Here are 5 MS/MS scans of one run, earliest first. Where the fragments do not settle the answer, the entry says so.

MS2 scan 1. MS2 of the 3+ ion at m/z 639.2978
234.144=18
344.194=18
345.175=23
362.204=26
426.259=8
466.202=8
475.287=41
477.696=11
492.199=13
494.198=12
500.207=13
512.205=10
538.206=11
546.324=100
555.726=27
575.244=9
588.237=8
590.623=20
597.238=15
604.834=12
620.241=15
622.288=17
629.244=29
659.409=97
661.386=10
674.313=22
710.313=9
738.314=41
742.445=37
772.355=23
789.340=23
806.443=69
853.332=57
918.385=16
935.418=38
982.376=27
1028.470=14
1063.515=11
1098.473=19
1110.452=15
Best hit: MSM(diox)KEVDEQM(ox)LAIQSK 55%; M(diox)SMKEVDEQM(ox)LAIQSK 30%
Protein: Tubulin beta-3 chain (TUBB3, Q2T9S0) | Taxon: Bos taurus
Identified fragments, taking the likeliest candidate: 234.144 [y2], 362.204 [y3], 475.287 [y4], 546.324 [y5], 659.409 [y6], 806.443 [y7], 738.314 [b6], 982.376 [b8], 1110.452 [b9], 555.726 [b9++], 629.244 [b10++], 344.194 [y3-H2O], 345.175 [y3-NH3], 742.445 [y7-CH4SO], 492.199 [b4-H2O], 620.241 [b10-H2O++]

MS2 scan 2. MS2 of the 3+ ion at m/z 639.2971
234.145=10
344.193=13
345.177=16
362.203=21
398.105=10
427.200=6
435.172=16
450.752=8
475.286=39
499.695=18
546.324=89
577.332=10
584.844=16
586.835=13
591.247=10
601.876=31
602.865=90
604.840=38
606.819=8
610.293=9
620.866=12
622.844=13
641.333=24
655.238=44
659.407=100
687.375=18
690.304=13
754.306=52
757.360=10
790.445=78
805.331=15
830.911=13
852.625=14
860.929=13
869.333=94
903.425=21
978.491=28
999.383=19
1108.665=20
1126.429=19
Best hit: M(diox)SM(ox)KEVDEQMLAIQSK 85%
PTMs: dioxidation on M1 and oxidation on M3 | Molecular formula: C77H134N20O30S3 | Intensity explained: 57% | Protein: Tubulin beta-3 chain (TUBB3, Q2T9S0) | Taxon: Bos taurus
Identified fragments: 234.145 [y2], 362.203 [y3], 475.286 [y4], 546.324 [y5], 659.407 [y6], 790.445 [y7], 398.105 [b3], 655.238 [b5], 754.306 [b6], 869.333 [b7], 435.172 [b7++], 499.695 [b8++], 1126.429 [b9], 344.193 [y3-H2O], 345.177 [y3-NH3], 450.752 [y8-H2O++]

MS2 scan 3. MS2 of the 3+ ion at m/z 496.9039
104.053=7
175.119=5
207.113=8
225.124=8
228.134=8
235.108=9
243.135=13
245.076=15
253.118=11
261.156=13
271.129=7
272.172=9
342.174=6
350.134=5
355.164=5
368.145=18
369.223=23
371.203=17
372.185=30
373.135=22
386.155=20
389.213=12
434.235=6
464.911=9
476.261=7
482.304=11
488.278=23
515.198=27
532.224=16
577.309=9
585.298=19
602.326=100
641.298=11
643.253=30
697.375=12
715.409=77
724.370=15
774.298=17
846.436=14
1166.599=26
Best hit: (ac)-EVDEQMLNVQNK 90%
PTMs: acetylation on the N-terminus | Molecular formula: C61H101N17O24S | Intensity explained: 70%
Identified fragments: 261.156 [y2], 389.213 [y3], 488.278 [y4], 602.326 [y5], 715.409 [y6], 271.129 [b2], 386.155 [b3], 515.198 [b4], 643.253 [b5], 774.298 [b6], 371.203 [y3-H2O], 372.185 [y3-NH3], 585.298 [y5-NH3], 253.118 [b2-H2O], 368.145 [b3-H2O], 243.135 [a2], 228.134 [internal LN], 245.076 [internal DE], 342.174 [internal NVQ], 373.135 [internal DEQ], 104.053 [Imm-M]

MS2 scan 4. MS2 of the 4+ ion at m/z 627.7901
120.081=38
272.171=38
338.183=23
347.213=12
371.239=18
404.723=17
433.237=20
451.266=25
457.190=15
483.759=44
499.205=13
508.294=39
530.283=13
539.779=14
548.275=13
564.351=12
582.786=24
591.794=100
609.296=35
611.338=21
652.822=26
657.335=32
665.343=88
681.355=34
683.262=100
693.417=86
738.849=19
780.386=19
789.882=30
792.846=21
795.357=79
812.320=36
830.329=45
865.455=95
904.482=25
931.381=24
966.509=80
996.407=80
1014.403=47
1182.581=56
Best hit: IHDDDSFTTFFSETGN(deam)GKHVPR 98%
PTMs: deamidation on N16 | Molecular formula: C110H158N30O38 | Intensity explained: 71% | Protein: Tubulin alpha-8 chain (TUBA8, Q2HJB8) | Taxon: Bos taurus
Identified fragments: 272.171 [y2], 371.239 [y3], 508.294 [y4], 693.417 [y6], 347.213 [y6++], 404.723 [y7++], 865.455 [y8], 433.237 [y8++], 966.509 [y9], 483.759 [y9++], 548.275 [y10++], 1182.581 [y11], 591.794 [y11++], 665.343 [y12++], 609.296 [y16+++], 683.262 [b6], 830.329 [b7], 931.381 [b8], 582.786 [y11-H2O++], 780.386 [y14-H2O++], 812.320 [b7-H2O], 457.190 [b8-H2O++], 1014.403 [b9-H2O], 338.183 [a3], 120.081 [Imm-F]

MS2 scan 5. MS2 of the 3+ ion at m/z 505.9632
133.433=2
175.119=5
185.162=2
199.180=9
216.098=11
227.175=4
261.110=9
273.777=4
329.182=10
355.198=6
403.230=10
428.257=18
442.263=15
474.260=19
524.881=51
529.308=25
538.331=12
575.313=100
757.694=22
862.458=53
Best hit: LISQIVSSITAS(fo)LR 85%
PTMs: formylation on S12 | Molecular formula: C66H118N18O22 | Intensity explained: 64%
Identified fragments: 175.119 [y1], 403.230 [y3], 474.260 [y4], 575.313 [y5], 862.458 [y8], 227.175 [b2], 442.263 [b4], 538.331 [b5-NH3], 199.180 [a2], 216.098 [internal SQ], 329.182 [internal ISQ]

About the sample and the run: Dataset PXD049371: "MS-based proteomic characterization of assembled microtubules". Taxonomy: Bos taurus. Peptides were generated by digestion with trypsin. Tandem mass spectra were obtained on Q Exactive HF.